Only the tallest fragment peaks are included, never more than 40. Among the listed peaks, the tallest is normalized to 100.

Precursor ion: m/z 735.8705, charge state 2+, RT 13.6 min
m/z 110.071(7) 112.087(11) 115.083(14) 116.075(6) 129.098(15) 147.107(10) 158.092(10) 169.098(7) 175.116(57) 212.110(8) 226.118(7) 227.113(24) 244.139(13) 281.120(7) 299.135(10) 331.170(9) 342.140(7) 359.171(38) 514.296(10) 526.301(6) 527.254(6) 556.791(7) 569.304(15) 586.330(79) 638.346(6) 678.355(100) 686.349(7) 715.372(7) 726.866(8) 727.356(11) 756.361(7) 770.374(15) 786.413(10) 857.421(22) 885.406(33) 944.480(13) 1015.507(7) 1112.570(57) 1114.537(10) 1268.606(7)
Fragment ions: y1 at 175.116, y6 at 586.330, y7 at 715.372, y8 at 786.413, y10 at 944.480, y11 at 1015.507, y12 at 1112.570, y12++ at 556.791, y14++ at 678.355, b3 at 359.171, b5 at 527.254, b8 at 756.361, b9 at 885.406, y1-NH3 at 158.092, y6-NH3 at 569.304, b3-NH3 at 342.140, a3 at 331.170, parent-H2O++ at 726.866, parent-NH3++ at 727.356, internal PA at 169.098, internal SR at 244.139, internal PGGS at 299.135, imm. R-NH3 at 112.087
Match: DSRPASAAEPGGSLR, 0.99
Chemical formula: C59H99N21O23
Precursor mass error: +2.8 ppm
Explained intensity: 74%
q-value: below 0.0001
Protein: Phospholipid transfer protein C2CD2L (C2cd2l, Q80X80)
Position in protein: 47-61

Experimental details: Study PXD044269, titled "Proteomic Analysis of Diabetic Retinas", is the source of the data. Biological source: Mus musculus. Conditions of this sample: strain: C57BL/6J; material: retina; extract: global proteome (no glycan enrichment). The peptides come from proteins digested with trypsin. Spectra were acquired on LTQ Orbitrap Velos.